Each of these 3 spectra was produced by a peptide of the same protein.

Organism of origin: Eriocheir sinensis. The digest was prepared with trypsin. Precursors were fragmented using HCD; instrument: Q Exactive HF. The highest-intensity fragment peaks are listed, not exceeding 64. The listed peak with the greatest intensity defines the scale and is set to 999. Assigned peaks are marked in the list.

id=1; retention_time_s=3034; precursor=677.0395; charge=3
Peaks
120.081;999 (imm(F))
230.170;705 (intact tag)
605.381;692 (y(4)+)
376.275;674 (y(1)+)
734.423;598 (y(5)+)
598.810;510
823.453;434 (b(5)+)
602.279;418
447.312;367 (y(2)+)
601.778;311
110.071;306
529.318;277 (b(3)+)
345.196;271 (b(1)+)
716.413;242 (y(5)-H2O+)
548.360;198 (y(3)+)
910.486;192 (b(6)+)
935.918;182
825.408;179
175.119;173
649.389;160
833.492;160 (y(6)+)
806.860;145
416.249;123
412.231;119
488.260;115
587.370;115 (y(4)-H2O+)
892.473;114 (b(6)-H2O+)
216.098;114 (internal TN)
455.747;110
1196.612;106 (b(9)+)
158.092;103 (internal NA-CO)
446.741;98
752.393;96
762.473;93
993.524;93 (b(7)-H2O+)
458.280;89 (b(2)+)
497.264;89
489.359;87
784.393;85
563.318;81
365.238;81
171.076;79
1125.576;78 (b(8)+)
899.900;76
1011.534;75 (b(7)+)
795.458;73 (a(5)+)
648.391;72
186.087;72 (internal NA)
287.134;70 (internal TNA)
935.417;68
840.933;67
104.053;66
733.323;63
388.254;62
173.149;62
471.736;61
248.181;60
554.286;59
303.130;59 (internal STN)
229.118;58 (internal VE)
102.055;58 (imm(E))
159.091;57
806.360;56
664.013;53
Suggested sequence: [+229.1629]-N[+0.9840]LAFFSTNAVEGTAK[+229.1629] (prob. 99%)

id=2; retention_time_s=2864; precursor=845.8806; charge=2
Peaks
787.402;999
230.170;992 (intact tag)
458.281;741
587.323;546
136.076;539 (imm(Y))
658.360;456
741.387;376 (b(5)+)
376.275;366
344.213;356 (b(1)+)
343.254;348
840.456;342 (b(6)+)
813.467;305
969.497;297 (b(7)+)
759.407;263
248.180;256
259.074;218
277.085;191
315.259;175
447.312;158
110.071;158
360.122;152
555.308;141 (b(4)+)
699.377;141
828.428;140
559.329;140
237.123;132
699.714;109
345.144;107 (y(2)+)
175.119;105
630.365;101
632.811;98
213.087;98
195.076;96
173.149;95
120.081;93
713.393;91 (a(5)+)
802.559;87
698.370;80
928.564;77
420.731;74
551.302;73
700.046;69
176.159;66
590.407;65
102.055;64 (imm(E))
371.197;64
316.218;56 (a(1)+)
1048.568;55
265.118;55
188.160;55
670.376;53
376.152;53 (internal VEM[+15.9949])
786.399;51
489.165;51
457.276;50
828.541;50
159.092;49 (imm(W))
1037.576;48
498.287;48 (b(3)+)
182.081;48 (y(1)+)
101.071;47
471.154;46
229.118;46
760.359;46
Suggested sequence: [+229.1629]-NPGGWVEM[+15.9949]ETYY (prob. 99%)

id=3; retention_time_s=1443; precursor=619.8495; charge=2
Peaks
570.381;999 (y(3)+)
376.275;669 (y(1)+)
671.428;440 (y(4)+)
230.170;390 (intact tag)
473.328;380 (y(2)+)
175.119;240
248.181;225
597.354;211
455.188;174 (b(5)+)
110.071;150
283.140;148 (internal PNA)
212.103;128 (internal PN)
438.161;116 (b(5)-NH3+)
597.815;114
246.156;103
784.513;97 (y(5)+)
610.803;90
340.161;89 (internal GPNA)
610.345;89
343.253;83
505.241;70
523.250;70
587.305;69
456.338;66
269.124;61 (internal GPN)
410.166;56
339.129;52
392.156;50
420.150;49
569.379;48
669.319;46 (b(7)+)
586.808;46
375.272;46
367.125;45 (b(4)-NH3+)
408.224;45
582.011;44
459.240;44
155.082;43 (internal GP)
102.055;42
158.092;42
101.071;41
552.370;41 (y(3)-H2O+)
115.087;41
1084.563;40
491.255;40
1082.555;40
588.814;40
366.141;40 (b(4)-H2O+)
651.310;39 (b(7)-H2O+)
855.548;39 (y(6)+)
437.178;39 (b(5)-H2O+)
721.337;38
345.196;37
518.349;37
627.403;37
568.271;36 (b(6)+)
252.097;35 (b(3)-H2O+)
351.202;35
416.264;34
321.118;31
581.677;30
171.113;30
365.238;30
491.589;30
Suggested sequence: DGPNALTPPK[+229.1629] (prob. 99%)

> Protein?
Sodium/potassium-transporting ATPase subunit alpha (R4VGQ9).

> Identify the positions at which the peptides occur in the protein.
DGPNALTPPK (89-98), NLAFFSTNAVEGTAK (255-269), NPGGWVEMETYY (1026-1037).

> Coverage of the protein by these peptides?
Coverage by residue: 37 of 1037 (4%).